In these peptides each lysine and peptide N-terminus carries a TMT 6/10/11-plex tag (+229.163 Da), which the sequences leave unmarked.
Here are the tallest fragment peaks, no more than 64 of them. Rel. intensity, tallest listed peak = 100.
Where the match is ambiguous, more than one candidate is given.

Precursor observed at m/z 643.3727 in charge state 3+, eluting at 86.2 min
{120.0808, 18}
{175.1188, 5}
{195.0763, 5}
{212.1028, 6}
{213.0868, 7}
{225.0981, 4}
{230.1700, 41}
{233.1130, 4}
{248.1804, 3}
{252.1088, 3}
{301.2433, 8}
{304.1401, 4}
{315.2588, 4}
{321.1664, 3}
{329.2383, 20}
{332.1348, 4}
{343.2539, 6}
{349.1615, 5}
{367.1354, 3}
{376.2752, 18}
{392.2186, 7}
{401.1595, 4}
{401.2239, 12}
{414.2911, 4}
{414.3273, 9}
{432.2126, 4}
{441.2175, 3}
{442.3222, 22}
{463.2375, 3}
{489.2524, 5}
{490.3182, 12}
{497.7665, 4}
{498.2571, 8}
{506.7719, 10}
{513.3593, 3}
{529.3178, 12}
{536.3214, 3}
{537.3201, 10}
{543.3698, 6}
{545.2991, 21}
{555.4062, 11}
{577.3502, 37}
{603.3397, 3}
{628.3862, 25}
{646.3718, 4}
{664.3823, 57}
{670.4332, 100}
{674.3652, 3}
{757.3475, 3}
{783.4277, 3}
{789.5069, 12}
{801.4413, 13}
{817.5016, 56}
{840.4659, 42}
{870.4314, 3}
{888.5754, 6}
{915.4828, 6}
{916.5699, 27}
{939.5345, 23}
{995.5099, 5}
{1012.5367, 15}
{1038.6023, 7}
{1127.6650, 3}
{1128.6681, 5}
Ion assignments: 120.0808 = imm. F | 212.1028 = internal PN | 225.0981 = internal HS | 230.1700 = whole tag | 252.1088 = internal NH | 301.2433 = a1 | 329.2383 = b1 | 349.1615 = internal PNH | 376.2752 = y1 | 392.2186 = y5-H2O²⁺ | 401.2239 = y5²⁺ | 414.3273 = a2 | 442.3222 = b2 | 490.3182 = y2 | 497.7665 = y7-H2O²⁺ | 498.2571 = y7-NH3²⁺ | 506.7719 = y7²⁺ | 555.4062 = b3 | 577.3502 = y3 | 646.3718 = y4-H2O | 664.3823 = y4 | 670.4332 = b4 | 783.4277 = y5-H2O | 789.5069 = a5 | 801.4413 = y5 | 817.5016 = b5 | 888.5754 = a6 | 915.4828 = y6 | 916.5699 = b6 | 995.5099 = y7-NH3 | 1012.5367 = y7 | 1127.6650 = b8
Assignment: VILDFVPNHSSNK
Confidence: 99%
Chemical formula: C82[13C]8H144N20[15N]2O24; Error: +1.5 ppm; Share of listed intensity explained: 70%; Cleavages seen: 12 of 12; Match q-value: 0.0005; Neutral mass: 1927.096 Da; Residues the ladder does not order: none

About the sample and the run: This sample is of Drosophila melanogaster origin. The sample: run type: fraction series; strain: w1118; material: thorax (skeletal muscle), male; mixed conditions: age 1 week and 8 weeks; fraction: 9. Proteolysis was carried out with trypsin. These are HCD spectra acquired on Orbitrap Fusion.